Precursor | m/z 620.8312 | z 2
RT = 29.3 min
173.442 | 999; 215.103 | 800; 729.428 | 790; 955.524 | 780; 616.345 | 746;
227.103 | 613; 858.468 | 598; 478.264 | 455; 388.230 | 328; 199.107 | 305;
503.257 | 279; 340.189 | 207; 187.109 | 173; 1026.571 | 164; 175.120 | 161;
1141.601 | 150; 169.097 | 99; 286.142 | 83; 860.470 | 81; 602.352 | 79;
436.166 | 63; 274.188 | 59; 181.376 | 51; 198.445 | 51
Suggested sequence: VDAPEILDNVR
Confidence in the match: almost certain, 99%
Chemical formula: C53H89N15O19 | Calculated monoisotopic mass: 1239.6459 Da | Precursor error: +1.6 ppm | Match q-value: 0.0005 | Organism: Clostridioides difficile | Measured neutral mass: 1239.648 Da
Interpreted peaks: {"b2": 215.103, "y6": 729.428, "y8": 955.524, "y5": 616.345, "int PE": 227.103, "y7": 858.468, "y8++": 478.264, "y3": 388.230, "int PE-CO": 199.107, "y4": 503.257, "int PEI": 340.189, "a2": 187.109, "y9": 1026.571, "y1": 175.120, "y10": 1141.601, "int AP": 169.097, "b3": 286.142, "y2": 274.188}

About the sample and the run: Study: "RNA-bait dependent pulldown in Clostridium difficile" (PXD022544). The origin of the sample is Clostridioides difficile 630. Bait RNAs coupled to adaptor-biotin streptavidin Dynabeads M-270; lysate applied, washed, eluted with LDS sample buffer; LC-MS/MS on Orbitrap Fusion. Recorded for this sample: strain: 630; material: cell lysate; extract: RNA-bait pull-down eluate (streptavidin beads). Protease used: trypsin. The peptide ions were fragmented by HCD; the mass spectrometer was Orbitrap Fusion.